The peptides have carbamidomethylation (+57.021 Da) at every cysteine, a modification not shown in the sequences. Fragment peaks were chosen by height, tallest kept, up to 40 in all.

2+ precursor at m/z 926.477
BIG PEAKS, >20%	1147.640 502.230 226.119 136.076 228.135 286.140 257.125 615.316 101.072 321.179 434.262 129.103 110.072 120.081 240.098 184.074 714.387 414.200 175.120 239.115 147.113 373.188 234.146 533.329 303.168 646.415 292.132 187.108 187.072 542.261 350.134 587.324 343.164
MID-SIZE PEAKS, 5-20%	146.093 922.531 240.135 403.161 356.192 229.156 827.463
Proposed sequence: ADVQQYPQFELVLSSK
Estimated probability: 99%
Other contenders: none found
Modified residues: none | Chemical formula: C84H130N20O27 | Matched intensity: 62% | Protein match: ubiquitinyl hydrolase 1 (NCU03797, Q1K7H3) | Location: 866-881
Annotated peaks:
  147.113 y1
  234.146 y2
  321.179 y3
  434.262 y4
  533.329 y5
  646.415 y6
  922.531 y8
  1147.640 y10
  187.072 b2
  286.140 b3
  414.200 b4
  542.261 b5
  129.103 y1-H2O
  303.168 y3-H2O
  343.164 internal-DVQ
  356.192 internal-VQQ
  373.188 internal-PQF
  502.230 internal-PQFE
  615.316 internal-PQFEL
  714.387 internal-PQFELV
  101.072 Q immonium
  120.081 F immonium
  136.076 Y immonium

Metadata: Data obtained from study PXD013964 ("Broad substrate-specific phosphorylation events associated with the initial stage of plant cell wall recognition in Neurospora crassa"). Derived from Neurospora crassa. Sample details: strain: FGSC 2489; genotype: wild type; medium: Vogel's salts, pre-grown on 2% sucrose; treatment: cellobiose; dose: 0.5%; time: 2 minute. The digesting enzyme was trypsin. For these measurements the instrument was Q Exactive.